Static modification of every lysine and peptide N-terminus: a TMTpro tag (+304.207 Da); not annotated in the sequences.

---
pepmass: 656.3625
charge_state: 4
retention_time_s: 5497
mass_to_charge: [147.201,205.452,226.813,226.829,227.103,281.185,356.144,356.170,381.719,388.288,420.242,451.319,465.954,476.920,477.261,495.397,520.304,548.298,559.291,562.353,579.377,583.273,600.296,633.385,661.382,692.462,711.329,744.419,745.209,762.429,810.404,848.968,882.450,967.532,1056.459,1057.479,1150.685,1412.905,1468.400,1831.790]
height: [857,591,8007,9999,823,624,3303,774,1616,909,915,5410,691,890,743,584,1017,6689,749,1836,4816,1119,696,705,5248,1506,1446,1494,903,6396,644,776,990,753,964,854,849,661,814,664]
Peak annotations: 227.103 -> PE internal, 356.144 -> PEE internal, 420.242 -> b1, 451.319 -> y1, 477.261 -> b2, 520.304 -> a3, 548.298 -> b3, 562.353 -> y2-NH3, 579.377 -> y2, 583.273 -> PEEVQ internal, 633.385 -> a4, 661.382 -> b4, 692.462 -> y3, 711.329 -> PEEVQQ internal, 744.419 -> b5-H2O, 762.429 -> b5, 1150.685 -> y7
Shortlist:
* DGALTPEEVQQVMDLLQK: 0.99
Monoisotopic mass: 2621.4231 Da
Error: -0.9 ppm
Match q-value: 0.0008
Order not fixed by the main ion series: P6-Q11, V12-L15

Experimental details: Enzyme used for proteolysis: trypsin. Instrument | Orbitrap Fusion Lumos.